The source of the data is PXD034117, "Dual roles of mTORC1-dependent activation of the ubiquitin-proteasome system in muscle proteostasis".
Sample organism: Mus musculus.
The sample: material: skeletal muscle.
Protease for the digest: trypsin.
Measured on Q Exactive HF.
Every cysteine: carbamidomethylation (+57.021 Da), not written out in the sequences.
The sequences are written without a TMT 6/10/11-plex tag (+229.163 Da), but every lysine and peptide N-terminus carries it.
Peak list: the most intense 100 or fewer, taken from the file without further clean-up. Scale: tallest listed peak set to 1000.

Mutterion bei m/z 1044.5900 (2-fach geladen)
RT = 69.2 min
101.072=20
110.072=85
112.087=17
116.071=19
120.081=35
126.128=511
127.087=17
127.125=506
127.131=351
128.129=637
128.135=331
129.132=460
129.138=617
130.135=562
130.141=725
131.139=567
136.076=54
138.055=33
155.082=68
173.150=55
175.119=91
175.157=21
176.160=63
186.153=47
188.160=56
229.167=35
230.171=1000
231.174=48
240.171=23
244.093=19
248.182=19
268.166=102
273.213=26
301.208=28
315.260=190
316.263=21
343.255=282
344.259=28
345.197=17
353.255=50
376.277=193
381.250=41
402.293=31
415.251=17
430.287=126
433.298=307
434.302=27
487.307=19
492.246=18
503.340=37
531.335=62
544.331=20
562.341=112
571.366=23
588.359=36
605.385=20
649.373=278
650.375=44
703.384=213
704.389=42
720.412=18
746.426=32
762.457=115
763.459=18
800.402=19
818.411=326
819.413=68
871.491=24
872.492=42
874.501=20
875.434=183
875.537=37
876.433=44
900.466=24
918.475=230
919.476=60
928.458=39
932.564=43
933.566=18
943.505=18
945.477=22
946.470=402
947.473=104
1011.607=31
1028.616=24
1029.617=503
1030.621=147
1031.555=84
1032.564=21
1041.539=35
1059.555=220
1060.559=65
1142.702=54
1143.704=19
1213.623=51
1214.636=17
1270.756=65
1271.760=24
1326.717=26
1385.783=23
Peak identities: y1+ +K 376.277 | y2+ +G 433.298 | y3+ +E 562.341 | y4+ +S 649.373 | y5+ +I 762.457 | y6+ +L 875.537 | y7+ +G 932.564 | y8+ +P 1029.617 | y9+ +L 1142.702 | y11+ +GA 1270.756 | y12+ +D 1385.783 | b1+ +L 343.255 | b2+ +S 430.287 | b3+ +T 531.335 | b4+ +G 588.359 | b5+ +D 703.384 | b6+ +D 818.411 | b7+ +G 875.434 | b8+ +A 946.470 | b9+ +L 1059.555 | b11+ +PG 1213.623 | b12+ +L 1326.717 | y3-H2O+ 544.331 | y8-H2O+ 1011.607 | b6-H2O+ 800.402 | b8-H2O+ 928.458 | b9-H2O+ 1041.539 | a1+ 315.260 | a2+ 402.293 | a3+ 503.340 | a8+ 918.475 | a9+ 1031.555 | internal PG-CO 127.087 | internal PG 155.082 | internal DGA 244.093 | internal LPG 268.166 | internal LPGL 381.250 | tag ion 230.171 | reporter ion 126.128 | reporter ion 127.125 | reporter ion 127.131 | reporter ion 128.129 | reporter ion 128.135 | reporter ion 129.132 | reporter ion 129.138 | reporter ion 130.135 | reporter ion 130.141 | reporter ion 131.139 | tag ion isotope 231.174 | a1+ isotope 316.263 | b1+ isotope 344.259 | y2+ isotope 434.302 | y4+ isotope 650.375 | b5+ isotope 704.389 | y5+ isotope 763.459 | b6+ isotope 819.413 | b7+ isotope 876.433 | a8+ isotope 919.476 | y7+ isotope 933.566 | b8+ isotope 947.473 | y8+ isotope 1030.621 | a9+ isotope 1032.564 | b9+ isotope 1060.559 | y9+ isotope 1143.704 | b11+ isotope 1214.636 | y11+ isotope 1271.760
Top hit: LSTGDDGALPGLISEGK
Match confidence: very high
Monoisotopic mass: 2087.1516 Da
Error: +6.6 ppm
Explained intensity: 91%
Protein match: Consortin (Cnst, Q8CBC4)
Location: 420-436
Species: Mus musculus
Precursor neutral mass: 2087.165 Da